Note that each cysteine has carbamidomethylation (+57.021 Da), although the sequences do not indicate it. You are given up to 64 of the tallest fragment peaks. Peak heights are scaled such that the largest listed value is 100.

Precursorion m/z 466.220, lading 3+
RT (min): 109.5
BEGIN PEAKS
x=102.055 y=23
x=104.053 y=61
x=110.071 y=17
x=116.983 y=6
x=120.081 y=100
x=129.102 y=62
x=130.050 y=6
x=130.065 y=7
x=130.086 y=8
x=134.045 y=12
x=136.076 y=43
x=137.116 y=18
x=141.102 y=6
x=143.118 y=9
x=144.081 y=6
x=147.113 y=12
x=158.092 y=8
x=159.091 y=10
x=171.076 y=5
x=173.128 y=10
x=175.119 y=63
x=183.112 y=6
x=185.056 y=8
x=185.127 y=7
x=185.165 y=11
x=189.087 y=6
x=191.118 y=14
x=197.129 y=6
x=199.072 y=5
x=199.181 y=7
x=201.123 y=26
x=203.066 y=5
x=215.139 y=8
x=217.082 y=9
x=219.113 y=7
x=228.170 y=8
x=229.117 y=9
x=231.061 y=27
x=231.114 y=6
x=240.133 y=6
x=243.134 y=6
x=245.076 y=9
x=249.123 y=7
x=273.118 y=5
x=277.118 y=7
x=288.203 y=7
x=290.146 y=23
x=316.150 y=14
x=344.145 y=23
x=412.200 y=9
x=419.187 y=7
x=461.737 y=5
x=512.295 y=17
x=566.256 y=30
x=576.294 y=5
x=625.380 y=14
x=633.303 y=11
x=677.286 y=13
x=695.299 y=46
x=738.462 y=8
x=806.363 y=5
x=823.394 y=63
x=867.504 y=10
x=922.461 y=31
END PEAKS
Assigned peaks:
175.119 → y1
290.146 → y2
419.187 → y3
566.256 → y4
695.299 → y5
823.394 → y6
412.200 → y6(2+)
922.461 → y7
461.737 → y7(2+)
633.303 → y10(2+)
158.092 → y1-NH3
273.118 → y2-NH3
677.286 → y5-H2O
806.363 → y6-NH3
201.123 → internal DI-CO
203.066 → internal N(+0.98)D-CO
217.082 → internal ED-CO
228.170 → internal VK
229.117 → internal DI
231.061 → internal N(+0.98)D
245.076 → internal ED
249.123 → internal EF-CO
277.118 → internal EF
344.145 → internal N(+0.98)DI
102.055 → immonium E
104.053 → immonium M
120.081 → immonium F
Match: MN(+0.98)DIVKEFEDR - firm, 99%
PTMs: deamidation on N2
Elemental formula: C59H93N15O22S
Organism: Homo sapiens
Order taken from the database: N2-I4

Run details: This sample is of Homo sapiens origin. Recorded for this sample: material: breast tumour tissue (FFPE) spiked with super-SILAC mix. Protease: trypsin. Fragmentation method: HCD.